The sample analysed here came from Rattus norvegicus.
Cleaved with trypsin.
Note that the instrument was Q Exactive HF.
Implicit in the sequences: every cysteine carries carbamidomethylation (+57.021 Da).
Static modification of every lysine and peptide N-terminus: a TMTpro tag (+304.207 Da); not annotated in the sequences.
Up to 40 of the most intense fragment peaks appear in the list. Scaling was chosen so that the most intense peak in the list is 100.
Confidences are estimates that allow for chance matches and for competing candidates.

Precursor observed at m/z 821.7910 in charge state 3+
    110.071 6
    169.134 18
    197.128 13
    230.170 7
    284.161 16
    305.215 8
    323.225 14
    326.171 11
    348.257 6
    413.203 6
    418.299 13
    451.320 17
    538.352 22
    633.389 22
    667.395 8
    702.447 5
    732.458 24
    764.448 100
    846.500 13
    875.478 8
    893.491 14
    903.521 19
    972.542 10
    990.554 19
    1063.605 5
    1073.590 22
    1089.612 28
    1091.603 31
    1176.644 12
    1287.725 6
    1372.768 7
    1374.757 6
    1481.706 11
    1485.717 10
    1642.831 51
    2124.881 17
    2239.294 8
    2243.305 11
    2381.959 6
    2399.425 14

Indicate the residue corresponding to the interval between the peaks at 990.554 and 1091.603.
They sit 101.049 apart, and that matches threonine (T) (residue mass 101.048).

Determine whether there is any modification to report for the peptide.
No.

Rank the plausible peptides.
LSQVNGSTPVSPVEPESK - 0.99

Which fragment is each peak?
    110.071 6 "?"
    169.134 18 "internal PV-CO"
    197.128 13 "internal PV"
    230.170 7 "?"
    284.161 16 "internal PVS"
    305.215 8 "intact tag"
    323.225 14 "?"
    326.171 11 "internal PVE"
    348.257 6 "?"
    413.203 6 "internal SPVE"
    418.299 13 "b1"
    451.320 17 "y1"
    538.352 22 "y2"
    633.389 22 "b3"
    667.395 8 "y3"
    702.447 5 "?"
    732.458 24 "b4"
    764.448 100 "y4"
    846.500 13 "b5"
    875.478 8 "y5-H2O"
    893.491 14 "y5"
    903.521 19 "b6"
    972.542 10 "b7-H2O"
    990.554 19 "b7"
    1063.605 5 "a8"
    1073.590 22 "b8-H2O"
    1089.612 28 "y7"
    1091.603 31 "b8"
    1176.644 12 "y8"
    1287.725 6 "b10"
    1372.768 7 "y10"
    1374.757 6 "b11"
    1481.706 11 "?"
    1485.717 10 "?"
    1642.831 51 "?"
    2124.881 17 "?"
    2239.294 8 "?"
    2243.305 11 "?"
    2381.959 6 "?"
    2399.425 14 "?"

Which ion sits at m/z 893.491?
m/z 893.491 is labelled y5, which refers to the last 5 residues (EPESK), charge 1+.